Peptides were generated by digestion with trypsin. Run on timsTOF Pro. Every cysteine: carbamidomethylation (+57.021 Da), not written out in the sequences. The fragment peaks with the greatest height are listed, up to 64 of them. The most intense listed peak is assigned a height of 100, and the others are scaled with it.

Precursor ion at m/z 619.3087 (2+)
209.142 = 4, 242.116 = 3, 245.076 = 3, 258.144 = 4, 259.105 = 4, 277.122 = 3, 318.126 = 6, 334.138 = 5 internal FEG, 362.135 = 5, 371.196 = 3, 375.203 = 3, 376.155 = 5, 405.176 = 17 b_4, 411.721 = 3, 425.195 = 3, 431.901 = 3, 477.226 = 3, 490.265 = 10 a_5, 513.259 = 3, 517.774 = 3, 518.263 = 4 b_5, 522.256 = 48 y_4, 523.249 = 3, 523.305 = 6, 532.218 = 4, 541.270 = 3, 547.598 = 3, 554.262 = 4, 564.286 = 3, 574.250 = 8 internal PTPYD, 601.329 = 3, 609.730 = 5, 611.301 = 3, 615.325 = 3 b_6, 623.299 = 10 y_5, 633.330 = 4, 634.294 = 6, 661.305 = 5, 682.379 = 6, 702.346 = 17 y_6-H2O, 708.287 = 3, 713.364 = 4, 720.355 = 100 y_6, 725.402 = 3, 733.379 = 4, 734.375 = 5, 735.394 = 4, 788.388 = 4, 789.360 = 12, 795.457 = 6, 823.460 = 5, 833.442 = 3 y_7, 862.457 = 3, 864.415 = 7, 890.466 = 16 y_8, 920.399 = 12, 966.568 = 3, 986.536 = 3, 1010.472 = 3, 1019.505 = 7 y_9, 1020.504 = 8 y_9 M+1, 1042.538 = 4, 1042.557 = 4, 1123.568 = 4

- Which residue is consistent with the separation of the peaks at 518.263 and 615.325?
  Measured gap 97.062 versus residue mass 97.053: a match to proline (P).

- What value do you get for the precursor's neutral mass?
  That works out to 1236.603 Da: (m/z − 1.00728) × 2.

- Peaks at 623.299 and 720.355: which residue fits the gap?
  Gap of 97.056 observed, consistent with residue mass 97.053 for proline (P).

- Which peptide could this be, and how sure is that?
  AFEGIPTPYDK [high]

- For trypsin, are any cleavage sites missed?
  Missed cleavages: none.

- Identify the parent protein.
  Large ribosomal subunit protein uL13 (EDS130_LOCUS13421, A0A814EGL3, Adineta ricciae), residues 119 to 129 (other genes whose proteins hold it: 4).